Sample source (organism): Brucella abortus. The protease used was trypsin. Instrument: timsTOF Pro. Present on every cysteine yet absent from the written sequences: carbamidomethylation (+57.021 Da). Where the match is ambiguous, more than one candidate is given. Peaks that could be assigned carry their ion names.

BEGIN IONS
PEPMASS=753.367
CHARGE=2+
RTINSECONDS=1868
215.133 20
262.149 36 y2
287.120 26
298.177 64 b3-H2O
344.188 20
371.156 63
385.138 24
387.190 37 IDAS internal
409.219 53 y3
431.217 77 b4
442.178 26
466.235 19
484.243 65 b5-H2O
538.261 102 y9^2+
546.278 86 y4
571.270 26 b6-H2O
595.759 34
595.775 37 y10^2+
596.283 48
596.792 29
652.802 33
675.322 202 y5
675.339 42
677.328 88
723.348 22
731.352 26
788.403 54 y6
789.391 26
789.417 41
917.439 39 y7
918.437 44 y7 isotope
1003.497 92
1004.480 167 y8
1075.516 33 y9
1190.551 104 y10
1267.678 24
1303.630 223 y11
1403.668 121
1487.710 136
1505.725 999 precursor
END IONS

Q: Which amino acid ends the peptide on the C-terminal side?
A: Arginine (R)

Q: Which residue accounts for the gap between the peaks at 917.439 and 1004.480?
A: The separation is 87.041, consistent with serine (S) at residue mass 87.032.

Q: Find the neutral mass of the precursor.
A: The m/z less the proton mass (1.00728), all multiplied by 2, is 1504.719 Da.

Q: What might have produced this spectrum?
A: TTIDASEIEHFSR (99%)